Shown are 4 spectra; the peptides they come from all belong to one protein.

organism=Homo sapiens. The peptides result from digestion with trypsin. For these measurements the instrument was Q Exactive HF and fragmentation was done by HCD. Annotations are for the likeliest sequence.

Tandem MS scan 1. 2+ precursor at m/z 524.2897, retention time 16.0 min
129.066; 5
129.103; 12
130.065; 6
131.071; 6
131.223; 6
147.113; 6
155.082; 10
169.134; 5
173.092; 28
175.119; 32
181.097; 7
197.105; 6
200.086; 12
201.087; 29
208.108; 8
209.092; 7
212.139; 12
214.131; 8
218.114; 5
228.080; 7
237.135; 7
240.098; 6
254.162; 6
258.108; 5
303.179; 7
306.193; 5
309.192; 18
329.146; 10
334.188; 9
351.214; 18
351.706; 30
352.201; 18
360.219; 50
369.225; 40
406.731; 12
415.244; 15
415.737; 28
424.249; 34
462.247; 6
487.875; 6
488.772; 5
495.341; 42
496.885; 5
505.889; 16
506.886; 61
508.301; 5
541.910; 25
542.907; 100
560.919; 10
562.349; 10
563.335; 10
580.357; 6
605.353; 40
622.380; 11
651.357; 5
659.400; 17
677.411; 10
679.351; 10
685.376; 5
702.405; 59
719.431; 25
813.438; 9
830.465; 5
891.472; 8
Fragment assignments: a(2) = 173.092 | y(1) = 175.119 | b(2) = 201.087 | EQ-H2O internal = 240.098 | y(2)-H2O = 254.162 | EQ internal = 258.108 | y(5)-NH3++ = 303.179 | b(3) = 329.146 | y(3)-H2O = 351.214 | y(6)-NH3++ = 351.706 | y(3)-NH3 = 352.201 | y(6)++ = 360.219 | y(3) = 369.225 | y(7)-NH3++ = 415.737 | y(7)++ = 424.249 | y(8)++ = 488.772 | y(4)-NH3 = 508.301 | y(5)-NH3 = 605.353 | y(5) = 622.380 | a(6) = 651.357 | b(6) = 679.351 | y(6)-NH3 = 702.405 | y(6) = 719.431 | y(7)-NH3 = 830.465
Proposed peptides:
- AEQPPRPPR	0.99

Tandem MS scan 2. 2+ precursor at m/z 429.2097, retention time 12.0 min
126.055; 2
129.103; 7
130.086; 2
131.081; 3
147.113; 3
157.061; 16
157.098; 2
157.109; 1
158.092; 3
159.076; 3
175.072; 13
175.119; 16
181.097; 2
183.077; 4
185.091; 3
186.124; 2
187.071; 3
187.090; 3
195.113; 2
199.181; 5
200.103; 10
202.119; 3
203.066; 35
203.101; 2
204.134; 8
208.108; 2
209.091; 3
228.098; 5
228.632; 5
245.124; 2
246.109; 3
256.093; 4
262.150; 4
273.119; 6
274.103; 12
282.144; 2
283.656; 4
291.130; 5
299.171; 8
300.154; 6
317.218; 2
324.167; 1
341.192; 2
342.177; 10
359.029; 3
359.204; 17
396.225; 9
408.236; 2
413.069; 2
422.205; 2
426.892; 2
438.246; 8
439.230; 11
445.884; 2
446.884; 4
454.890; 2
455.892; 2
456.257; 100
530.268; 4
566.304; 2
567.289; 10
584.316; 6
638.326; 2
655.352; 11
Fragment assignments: PS-CO internal = 157.098 | y(1)-H2O = 157.109 | y(1)-NH3 = 158.092 | DA-CO internal = 159.076 | a(2) = 175.072 | y(1) = 175.119 | PS internal = 185.091 | DA internal = 187.071 | PP internal = 195.113 | AQ internal = 200.103 | b(2) = 203.066 | y(4)++ = 228.632 | y(2)-NH3 = 245.124 | a(3) = 246.109 | b(3)-H2O = 256.093 | y(2) = 262.150 | b(3) = 274.103 | PPS internal = 282.144 | y(5)-H2O++ = 283.656 | y(3)-H2O = 341.192 | y(3)-NH3 = 342.177 | y(3) = 359.204 | y(4)-H2O = 438.246 | y(4)-NH3 = 439.230 | y(4) = 456.257 | y(5)-H2O = 566.304 | y(5)-NH3 = 567.289 | y(5) = 584.316 | y(6)-NH3 = 638.326 | y(6) = 655.352
Proposed peptides:
- SDAQPPSR	0.99

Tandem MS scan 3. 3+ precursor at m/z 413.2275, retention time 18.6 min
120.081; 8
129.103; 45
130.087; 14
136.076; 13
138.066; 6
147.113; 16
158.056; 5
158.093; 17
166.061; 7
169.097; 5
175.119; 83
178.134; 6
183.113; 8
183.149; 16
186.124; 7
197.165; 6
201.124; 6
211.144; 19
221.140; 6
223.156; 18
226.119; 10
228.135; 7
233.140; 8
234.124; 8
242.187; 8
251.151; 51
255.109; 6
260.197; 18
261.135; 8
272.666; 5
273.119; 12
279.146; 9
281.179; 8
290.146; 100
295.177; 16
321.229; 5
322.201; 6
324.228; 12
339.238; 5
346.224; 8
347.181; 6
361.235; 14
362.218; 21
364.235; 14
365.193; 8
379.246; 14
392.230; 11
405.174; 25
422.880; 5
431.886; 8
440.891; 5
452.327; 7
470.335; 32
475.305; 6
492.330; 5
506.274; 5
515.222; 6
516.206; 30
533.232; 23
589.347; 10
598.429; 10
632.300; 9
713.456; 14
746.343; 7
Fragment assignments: y(1)-NH3 = 158.093 | y(1) = 175.119 | LH-CO internal = 223.156 | LN internal = 228.135 | b(2) = 242.187 | LH internal = 251.151 | y(2)-NH3 = 273.119 | y(2) = 290.146 | b(5)-NH3++ = 295.177 | b(3)-H2O = 361.235 | b(3)-NH3 = 362.218 | LHL internal = 364.235 | HLN internal = 365.193 | b(3) = 379.246 | y(3) = 405.174 | b(4)-NH3 = 475.305 | b(4) = 492.330 | y(4)-H2O = 515.222 | y(4)-NH3 = 516.206 | y(4) = 533.232 | b(5)-NH3 = 589.347 | y(5) = 632.300 | y(6) = 746.343
Proposed peptides:
- KLHLNVQDDR	0.99

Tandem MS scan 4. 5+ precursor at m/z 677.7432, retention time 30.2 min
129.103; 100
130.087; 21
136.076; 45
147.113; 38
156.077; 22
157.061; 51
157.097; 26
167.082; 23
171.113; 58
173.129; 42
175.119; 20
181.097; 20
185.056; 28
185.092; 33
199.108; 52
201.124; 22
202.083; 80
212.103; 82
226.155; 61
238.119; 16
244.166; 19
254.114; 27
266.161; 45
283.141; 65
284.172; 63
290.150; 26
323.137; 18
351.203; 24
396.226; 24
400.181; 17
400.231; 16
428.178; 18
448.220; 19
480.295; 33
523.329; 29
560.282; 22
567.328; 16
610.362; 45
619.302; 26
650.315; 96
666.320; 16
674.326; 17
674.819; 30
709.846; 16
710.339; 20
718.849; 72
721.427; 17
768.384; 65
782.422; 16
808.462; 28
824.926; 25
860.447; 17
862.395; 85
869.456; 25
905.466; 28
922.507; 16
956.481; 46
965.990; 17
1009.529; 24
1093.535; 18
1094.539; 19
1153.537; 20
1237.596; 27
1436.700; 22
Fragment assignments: y(1)-H2O = 129.103 | y(1)-NH3 = 130.087 | y(1) = 147.113 | b(2)-NH3 = 185.056 | b(2) = 202.083 | y(2)-H2O = 266.161 | PNA internal = 283.141 | y(2) = 284.172 | PNAL internal = 396.226 | b(4) = 400.181 | y(4) = 480.295 | PKPTV internal = 523.329 | y(5) = 567.328 | y(12)++ = 619.302 | y(13)-NH3++ = 674.819 | y(14)-H2O++ = 709.846 | y(14)-NH3++ = 710.339 | y(14)++ = 718.849 | y(15)++ = 768.384 | y(7) = 782.422 | y(16)++ = 824.926 | y(17)++ = 860.447 | y(8) = 869.456 | b(9)-NH3 = 905.466 | b(9) = 922.507 | y(9) = 956.481 | y(19)++ = 965.990 | b(10) = 1009.529 | y(10) = 1093.535 | b(23)-NH3++ = 1094.539 | y(12) = 1237.596 | y(14) = 1436.700
Proposed peptides:
- SNPTPKPTVSPSSSSPNALVAQGSHSSTNSPVHK	0.99

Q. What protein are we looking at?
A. Ubinuclein-2 (UBN2, Q6ZU65).

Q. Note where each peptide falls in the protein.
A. SDAQPPSR (61-68), AEQPPRPPR (116-124), KLHLNVQDDR (526-535), SNPTPKPTVSPSSSSPNALVAQGSHSSTNSPVHK (1079-1112).

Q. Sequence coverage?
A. The covered part amounts to 61 of 1347 residues (5%).